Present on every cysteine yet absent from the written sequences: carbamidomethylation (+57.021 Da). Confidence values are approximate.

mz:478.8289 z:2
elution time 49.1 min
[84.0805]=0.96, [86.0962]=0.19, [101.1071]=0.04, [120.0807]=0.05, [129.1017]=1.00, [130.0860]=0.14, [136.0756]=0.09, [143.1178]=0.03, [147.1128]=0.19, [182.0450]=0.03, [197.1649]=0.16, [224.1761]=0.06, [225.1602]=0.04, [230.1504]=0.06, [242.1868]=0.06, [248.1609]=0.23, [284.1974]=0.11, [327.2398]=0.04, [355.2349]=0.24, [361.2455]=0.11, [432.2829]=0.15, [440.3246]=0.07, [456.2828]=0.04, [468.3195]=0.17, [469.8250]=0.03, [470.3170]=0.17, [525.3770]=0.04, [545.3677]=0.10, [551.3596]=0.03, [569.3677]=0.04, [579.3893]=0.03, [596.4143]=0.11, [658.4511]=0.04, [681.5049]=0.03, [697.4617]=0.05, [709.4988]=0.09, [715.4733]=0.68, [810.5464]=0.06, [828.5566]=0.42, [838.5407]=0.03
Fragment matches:
84.0805  Imm-K-NH3
86.0962  Imm-L/I
101.1071  a1
129.1017  y1-H2O
130.0860  y1-NH3
147.1128  y1
224.1761  b2-H2O
225.1602  b2-NH3
230.1504  y2-H2O
242.1868  b2
248.1609  y2
284.1974  int. LGL
355.2349  int. GLIA
361.2455  y3
432.2829  y4
469.8250  precursor-H2O^2
470.3170  precursor-NH3^2
525.3770  b5
545.3677  y5
579.3893  b6-NH3
596.4143  b6
658.4511  y6
681.5049  a7
697.4617  y7-H2O
709.4988  b7
715.4733  y7
810.5464  b8
828.5566  y8
Candidate peptides:
1. KLGLIALTK, 99%
Molecular formula: C45H85N11O11; Monoisotopic mass: 955.6430 Da; Error: +0.3 ppm; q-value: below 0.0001; Protein match: ATP-dependent zinc metalloprotease FTSH 12 (KIW84_044279, A0A9D4XHG0); Protein's organism: Pisum sativum; Neutral mass: 955.643 Da

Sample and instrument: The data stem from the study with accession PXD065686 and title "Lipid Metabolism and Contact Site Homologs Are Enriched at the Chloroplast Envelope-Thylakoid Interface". Sample: Lathyrus oleraceus. Experimental condition: material: chloroplast membrane fraction; extract: sucrose gradient membrane fraction, in-gel tryptic digest. Peptides were generated by digestion with trypsin. For these measurements the instrument was Orbitrap Eclipse.